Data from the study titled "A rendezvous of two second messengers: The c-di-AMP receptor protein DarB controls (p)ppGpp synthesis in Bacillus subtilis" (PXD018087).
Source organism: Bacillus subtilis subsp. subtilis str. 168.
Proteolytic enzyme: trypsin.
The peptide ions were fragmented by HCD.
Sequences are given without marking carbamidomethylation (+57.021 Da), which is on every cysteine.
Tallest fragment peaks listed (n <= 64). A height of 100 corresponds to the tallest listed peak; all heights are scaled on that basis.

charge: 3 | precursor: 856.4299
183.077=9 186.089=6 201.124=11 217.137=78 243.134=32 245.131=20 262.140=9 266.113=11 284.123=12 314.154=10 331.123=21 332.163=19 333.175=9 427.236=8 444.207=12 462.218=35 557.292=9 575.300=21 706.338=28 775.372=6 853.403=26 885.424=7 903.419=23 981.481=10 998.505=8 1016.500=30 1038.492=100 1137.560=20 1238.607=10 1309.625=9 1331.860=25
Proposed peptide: MISLQSDQLLEATVGQFMIEADK
P(correct): 99%
Modifications: none
Elemental formula: C111H183N27O38S2
Theoretical neutral mass: 2566.2659 Da
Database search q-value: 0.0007
Species: Bacillus subtilis
Precursor neutral mass: 2566.268 Da
Labelled peaks:
183.077=9[?] 186.089=6[?] 201.124=11[internal IS] 217.137=78[a2] 243.134=32[internal LE] 245.131=20[b2] 262.140=9[y2] 266.113=11[?] 284.123=12[?] 314.154=10[b3-H2O] 331.123=21[internal QSD] 332.163=19[b3] 333.175=9[y3] 427.236=8[b4-H2O] 444.207=12[y4-H2O] 462.218=35[y4] 557.292=9[y5-H2O] 575.300=21[y5] 706.338=28[y6] 775.372=6[b7] 853.403=26[y7] 885.424=7[b8-H2O] 903.419=23[b8] 981.481=10[y8] 998.505=8[b9-H2O] 1016.500=30[b9] 1038.492=100[y9] 1137.560=20[y10] 1238.607=10[y11] 1309.625=9[y12] 1331.860=25[?]